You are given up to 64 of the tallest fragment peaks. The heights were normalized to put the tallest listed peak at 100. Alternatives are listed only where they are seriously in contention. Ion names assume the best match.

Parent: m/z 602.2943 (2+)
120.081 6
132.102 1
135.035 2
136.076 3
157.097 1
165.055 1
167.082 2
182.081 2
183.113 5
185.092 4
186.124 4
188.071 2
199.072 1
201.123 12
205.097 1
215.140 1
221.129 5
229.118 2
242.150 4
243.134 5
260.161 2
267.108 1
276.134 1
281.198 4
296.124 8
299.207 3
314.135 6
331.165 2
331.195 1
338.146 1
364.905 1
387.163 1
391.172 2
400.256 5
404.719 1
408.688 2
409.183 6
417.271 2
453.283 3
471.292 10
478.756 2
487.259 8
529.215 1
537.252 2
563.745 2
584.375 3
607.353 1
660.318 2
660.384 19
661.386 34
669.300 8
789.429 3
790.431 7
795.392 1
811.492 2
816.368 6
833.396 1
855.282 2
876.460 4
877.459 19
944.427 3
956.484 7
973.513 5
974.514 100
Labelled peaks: 132.102 = y1, 260.161 = y2, 267.108 = b2, 338.146 = b3, 409.183 = b4, 669.300 = b6, 816.368 = b7, 408.688 = b7^2, 944.427 = b8, 242.150 = y2-H2O, 243.134 = y2-NH3, 391.172 = b4-H2O, 120.081 = imm F, 136.076 = imm Y
Best hit: EHAAPYFQQL
Estimated probability: 0.90
Modifications: none
Molecular formula: C56H78N14O16
Monoisotopic mass: 1202.5720 Da
Error: +1.7 ppm
Intensity explained: 14%
Precursor neutral mass: 1202.574 Da
Order taken from the database: E1-H2, P5-Y6
Further peaks fit a co-eluting peptide: EVPSEPGRLAF (2+), giving 229.118 = b2, 660.384 = y6, 789.429 = y7, 876.460 = y8, 973.513 = y9

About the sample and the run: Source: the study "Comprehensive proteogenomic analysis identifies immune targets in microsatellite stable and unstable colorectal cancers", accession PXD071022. The sample analysed here came from Homo sapiens. Conditions of this sample: material: primary tumor tissue (colon); clinical group: colorectal adenocarcinoma; extract: HLA class I peptides (W6/32 immunoprecipitation). Undigested sample; no protease applied. The data come from Orbitrap Ascend.